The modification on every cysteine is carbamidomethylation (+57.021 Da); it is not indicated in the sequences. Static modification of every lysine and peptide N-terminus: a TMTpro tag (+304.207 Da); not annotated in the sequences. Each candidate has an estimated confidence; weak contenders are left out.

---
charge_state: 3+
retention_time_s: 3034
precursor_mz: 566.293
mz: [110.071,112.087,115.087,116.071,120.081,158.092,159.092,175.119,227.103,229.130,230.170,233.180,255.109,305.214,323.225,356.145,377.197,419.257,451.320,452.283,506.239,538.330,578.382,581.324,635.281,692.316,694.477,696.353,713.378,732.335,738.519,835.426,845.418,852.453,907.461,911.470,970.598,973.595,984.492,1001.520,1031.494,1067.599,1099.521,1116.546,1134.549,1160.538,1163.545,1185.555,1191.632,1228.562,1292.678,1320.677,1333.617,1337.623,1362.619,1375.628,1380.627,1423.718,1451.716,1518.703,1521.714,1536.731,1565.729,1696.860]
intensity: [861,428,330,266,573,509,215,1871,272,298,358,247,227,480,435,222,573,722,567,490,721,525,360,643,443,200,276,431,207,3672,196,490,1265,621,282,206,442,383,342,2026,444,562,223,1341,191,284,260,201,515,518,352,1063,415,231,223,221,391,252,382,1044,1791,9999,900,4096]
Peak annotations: 1696.860 (p), 732.335 (y(6)), 1001.520 (y(8)), 175.119 (y(1)), 1116.546 (y(9)), 845.418 (y(7)), 1320.677 (b(8)), 506.239 (y(4)), 581.324 (b(2)), 852.453 (b(4)), 120.081 (immonium F), 377.197 (y(3)), 1228.562 (y(10)-NH3), 1191.632 (b(7)), 158.092 (y(1)-NH3), 835.426 (b(4)-NH3), 452.283 (b(1)), 305.214 (intact tag), 635.281 (y(5)), 696.353 (b(3)), 112.087 (immonium R-NH3), 1451.716 (b(9)), 1292.678 (a(8)), 984.492 (y(8)-NH3), 229.130 (y(2)-NH3), 1423.718 (a(9)), 1099.521 (y(9)-NH3), 356.145 (int. PEE)
Putative IDs:
- FEDRLPEEMAR, 0.99
Mods: only the fixed ones
Calculated mass: 1695.8575 Da
Protein match: Serine/threonine-protein kinase MRCK alpha (Cdc42bpa, O54874)
Residues: 169-179
Protein's organism: Rattus norvegicus
Precursor neutral mass: 1695.857 Da
Order not shown by the fragments: none

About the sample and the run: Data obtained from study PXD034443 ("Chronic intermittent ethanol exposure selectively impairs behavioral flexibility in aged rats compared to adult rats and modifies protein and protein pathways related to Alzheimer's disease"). In terms of species, the sample is from Rattus norvegicus. Sample conditions: material: hippocampus; time: aged (70 weeks old at start); tmt mix: ethanol gavage and water gavage rats; fraction: 14. The proteins had been digested by trypsin. Mass spectrometer used: Q Exactive HF.